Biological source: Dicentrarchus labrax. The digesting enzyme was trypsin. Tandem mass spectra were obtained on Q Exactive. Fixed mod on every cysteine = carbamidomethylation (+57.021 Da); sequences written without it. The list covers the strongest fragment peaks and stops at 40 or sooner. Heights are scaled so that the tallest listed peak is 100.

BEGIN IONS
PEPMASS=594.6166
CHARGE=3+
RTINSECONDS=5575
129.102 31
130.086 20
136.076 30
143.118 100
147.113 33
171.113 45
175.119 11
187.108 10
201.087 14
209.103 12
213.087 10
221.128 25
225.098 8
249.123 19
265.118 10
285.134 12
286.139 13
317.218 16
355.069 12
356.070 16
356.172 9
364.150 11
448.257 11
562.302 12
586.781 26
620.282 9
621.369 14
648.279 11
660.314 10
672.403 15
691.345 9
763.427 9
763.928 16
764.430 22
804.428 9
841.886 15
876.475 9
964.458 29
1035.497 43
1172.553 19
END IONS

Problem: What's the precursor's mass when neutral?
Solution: A neutral mass of 1780.828 Da follows from (m/z − 1.00728) × 3.

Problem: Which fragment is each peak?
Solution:
129.102 → y1-H2O+
130.086 → y1-NH3+
136.076 → Imm-Y
143.118 → a2+
147.113 → y1+
171.113 → b2+
201.087 → int(AE)
209.103 → int(HA)
285.134 → int(FH)
317.218 → y3+
356.172 → int(FHA)
364.150 → int(AEY)
448.257 → y4+
562.302 → y5+
586.781 → y10++
660.314 → y11++
691.345 → y6+
804.428 → y7+
841.886 → y14++
964.458 → y8+
1035.497 → y9+
1172.553 → y10+

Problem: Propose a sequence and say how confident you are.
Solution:
#1 VAEYFHACLENMGLK (99%)

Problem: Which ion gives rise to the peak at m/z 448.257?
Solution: m/z 448.257 corresponds to y4+, i.e. the last 4 residues (MGLK), charge 1+.

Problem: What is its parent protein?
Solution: Alanine--glyoxylate aminotransferase (A0A8C4I0Z6), residues 321 to 335; the same sequence is also encoded elsewhere (other genes: 4).

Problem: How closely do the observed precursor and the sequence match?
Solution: Calculated m/z: 594.6165; error: +0.2 ppm.